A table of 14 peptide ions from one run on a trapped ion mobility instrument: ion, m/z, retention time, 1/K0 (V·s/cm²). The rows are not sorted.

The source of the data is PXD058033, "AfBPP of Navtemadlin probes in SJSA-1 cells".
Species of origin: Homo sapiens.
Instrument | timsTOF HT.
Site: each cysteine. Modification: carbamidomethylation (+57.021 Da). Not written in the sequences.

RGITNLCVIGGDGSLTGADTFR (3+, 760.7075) RT 15.0 min; 1/K0 = 0.941
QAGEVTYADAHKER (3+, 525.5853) RT 3.4 min; 1/K0 = 0.859
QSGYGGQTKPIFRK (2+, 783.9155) RT 5.1 min; 1/K0 = 1.063
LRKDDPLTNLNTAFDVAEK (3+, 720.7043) RT 14.4 min; 1/K0 = 0.945
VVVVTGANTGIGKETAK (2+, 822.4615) RT 7.3 min; 1/K0 = 1.173
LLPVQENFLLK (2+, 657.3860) RT 17.4 min; 1/K0 = 0.988
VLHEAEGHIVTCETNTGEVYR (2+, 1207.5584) RT 7.8 min; 1/K0 = 1.276
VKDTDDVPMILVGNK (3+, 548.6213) RT 12.3 min; 1/K0 = 0.859
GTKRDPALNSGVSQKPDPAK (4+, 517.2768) RT 3.9 min; 1/K0 = 0.880
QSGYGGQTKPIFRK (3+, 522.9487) RT 5.1 min; 1/K0 = 0.861
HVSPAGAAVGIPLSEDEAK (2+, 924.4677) RT 9.7 min; 1/K0 = 1.170
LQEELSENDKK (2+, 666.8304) RT 4.0 min; 1/K0 = 0.987
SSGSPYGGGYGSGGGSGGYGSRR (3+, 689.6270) RT 4.8 min; 1/K0 = 0.953
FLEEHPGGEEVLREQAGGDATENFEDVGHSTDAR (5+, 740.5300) RT 11.6 min; 1/K0 = 0.985